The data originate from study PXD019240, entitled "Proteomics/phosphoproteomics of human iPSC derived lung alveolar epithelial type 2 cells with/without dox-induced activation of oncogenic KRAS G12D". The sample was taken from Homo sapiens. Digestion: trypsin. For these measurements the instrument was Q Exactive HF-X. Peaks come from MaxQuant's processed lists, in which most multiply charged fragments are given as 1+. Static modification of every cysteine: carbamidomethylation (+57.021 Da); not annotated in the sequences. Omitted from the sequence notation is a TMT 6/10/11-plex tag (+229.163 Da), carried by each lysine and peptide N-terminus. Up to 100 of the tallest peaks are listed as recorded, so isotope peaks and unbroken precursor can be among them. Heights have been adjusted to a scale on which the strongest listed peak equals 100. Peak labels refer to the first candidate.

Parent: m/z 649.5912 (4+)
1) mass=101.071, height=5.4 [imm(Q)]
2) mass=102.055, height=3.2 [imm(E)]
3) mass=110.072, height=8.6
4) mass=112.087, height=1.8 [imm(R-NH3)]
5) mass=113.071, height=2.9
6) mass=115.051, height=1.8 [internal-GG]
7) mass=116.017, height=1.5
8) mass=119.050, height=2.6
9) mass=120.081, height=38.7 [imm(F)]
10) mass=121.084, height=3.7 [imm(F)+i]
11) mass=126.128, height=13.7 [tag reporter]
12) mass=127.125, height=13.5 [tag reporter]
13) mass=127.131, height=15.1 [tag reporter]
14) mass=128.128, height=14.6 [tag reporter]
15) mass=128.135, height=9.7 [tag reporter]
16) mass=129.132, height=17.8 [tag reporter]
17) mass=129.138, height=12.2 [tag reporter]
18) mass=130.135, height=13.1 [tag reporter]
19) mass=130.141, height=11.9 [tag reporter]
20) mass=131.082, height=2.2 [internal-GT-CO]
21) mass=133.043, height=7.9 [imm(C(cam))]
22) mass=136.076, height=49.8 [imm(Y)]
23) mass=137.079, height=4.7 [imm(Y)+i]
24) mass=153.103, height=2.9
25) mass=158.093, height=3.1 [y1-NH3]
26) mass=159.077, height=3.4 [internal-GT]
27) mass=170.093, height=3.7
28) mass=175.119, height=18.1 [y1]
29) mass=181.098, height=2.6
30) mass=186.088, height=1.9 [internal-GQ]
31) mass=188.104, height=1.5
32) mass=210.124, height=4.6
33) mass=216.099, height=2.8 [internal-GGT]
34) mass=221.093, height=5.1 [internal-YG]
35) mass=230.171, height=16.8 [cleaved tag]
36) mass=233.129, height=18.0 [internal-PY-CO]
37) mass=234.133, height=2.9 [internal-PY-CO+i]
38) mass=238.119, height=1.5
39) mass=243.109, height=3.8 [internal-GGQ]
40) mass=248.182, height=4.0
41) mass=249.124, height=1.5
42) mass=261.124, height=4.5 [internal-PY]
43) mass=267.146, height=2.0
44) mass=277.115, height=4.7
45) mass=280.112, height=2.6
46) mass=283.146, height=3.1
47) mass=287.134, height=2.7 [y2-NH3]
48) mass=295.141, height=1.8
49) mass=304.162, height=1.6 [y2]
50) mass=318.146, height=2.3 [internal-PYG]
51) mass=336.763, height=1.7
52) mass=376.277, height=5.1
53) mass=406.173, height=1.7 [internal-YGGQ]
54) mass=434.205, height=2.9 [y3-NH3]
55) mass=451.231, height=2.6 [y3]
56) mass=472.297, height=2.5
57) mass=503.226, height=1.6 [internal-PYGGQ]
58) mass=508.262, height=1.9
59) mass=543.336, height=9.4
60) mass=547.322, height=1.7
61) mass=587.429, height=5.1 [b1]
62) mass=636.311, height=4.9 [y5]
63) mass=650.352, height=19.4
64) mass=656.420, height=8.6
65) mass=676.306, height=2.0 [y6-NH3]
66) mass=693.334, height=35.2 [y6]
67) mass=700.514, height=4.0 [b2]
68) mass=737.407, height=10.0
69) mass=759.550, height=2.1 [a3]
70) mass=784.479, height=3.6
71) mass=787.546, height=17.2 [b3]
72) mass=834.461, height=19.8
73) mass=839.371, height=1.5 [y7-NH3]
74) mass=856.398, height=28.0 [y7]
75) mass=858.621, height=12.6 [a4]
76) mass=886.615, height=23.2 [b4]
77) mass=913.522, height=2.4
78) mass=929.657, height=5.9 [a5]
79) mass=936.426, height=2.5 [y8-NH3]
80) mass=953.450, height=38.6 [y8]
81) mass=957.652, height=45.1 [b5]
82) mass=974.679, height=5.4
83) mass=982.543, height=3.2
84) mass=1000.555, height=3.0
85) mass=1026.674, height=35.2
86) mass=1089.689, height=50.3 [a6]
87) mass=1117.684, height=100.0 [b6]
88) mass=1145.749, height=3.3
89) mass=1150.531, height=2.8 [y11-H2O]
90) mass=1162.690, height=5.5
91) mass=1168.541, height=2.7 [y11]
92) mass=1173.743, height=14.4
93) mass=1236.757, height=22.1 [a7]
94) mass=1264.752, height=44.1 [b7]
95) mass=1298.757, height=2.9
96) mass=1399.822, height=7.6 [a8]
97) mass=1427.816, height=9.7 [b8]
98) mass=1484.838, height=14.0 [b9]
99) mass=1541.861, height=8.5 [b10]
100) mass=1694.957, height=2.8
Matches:
* KLSVACFYGGTPYGGQFER (confident, 99%)
Theoretical neutral mass: 2594.3357 Da; Mass error: -0.0 ppm; Backbone bonds with an ion: 17 of 18; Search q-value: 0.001; Organism: Homo sapiens; Measured neutral mass: 2594.336 Da; Order not shown by the fragments: G15-Q16